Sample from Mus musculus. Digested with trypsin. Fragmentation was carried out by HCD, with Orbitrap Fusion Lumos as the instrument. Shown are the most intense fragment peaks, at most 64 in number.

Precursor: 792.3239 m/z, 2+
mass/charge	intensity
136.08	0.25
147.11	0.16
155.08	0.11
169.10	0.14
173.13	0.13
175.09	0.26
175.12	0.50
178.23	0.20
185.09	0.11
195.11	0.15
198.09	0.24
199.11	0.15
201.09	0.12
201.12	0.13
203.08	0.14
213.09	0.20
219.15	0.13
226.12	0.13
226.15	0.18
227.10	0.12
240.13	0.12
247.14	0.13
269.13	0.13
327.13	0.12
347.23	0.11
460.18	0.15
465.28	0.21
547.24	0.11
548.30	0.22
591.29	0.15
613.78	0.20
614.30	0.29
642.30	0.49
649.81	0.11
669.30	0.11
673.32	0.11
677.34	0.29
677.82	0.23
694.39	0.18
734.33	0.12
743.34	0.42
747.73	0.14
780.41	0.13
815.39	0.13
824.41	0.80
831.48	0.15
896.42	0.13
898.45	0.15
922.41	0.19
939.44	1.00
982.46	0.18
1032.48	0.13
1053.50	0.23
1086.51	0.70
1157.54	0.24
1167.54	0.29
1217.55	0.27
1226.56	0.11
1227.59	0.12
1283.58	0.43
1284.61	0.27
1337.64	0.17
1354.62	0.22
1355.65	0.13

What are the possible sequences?
MAGS[Phospho]AFDFENMKR - 99%

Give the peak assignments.
939.44  y7
824.41  y6
1086.51  y8
175.12  y1
642.30  y11-H3PO4²⁺
1283.58  y11-H3PO4
743.34  precursor-H3PO4²⁺
677.34  y5
175.09  a2
1157.54  y9
677.82  y12-H3PO4²⁺
1354.62  y12-H3PO4
548.30  y4
613.78  y10-H3PO4²⁺
922.41  y7-NH3
203.08  b2
1226.56  y10-H3PO4
547.24  b6-H3PO4

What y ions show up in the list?
y1, y4, y5, y6, y7, y8 and y9.

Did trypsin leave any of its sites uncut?
Missed cleavages: 1; C-terminal to K12.